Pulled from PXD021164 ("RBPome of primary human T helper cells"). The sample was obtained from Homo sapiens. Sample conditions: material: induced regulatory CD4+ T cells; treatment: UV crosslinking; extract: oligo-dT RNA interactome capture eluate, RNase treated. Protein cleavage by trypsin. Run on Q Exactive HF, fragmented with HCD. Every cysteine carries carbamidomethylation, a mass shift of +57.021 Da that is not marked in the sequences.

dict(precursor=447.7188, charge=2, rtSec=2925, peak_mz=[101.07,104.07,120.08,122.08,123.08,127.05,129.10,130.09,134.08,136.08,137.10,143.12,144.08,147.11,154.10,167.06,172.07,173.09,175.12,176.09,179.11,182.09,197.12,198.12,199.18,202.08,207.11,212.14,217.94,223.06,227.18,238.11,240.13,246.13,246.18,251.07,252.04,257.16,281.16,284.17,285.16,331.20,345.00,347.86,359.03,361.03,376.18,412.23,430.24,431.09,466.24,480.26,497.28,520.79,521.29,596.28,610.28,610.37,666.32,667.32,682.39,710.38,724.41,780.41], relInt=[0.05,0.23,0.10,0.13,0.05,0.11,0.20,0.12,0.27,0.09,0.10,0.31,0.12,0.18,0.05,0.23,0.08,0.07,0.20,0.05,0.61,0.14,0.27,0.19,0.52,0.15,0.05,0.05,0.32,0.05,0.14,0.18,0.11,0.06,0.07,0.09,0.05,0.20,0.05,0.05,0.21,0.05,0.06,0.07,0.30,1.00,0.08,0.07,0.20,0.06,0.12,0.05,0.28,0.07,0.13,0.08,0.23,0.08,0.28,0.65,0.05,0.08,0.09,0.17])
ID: no peptide assigned
Observed mass: 893.423 Da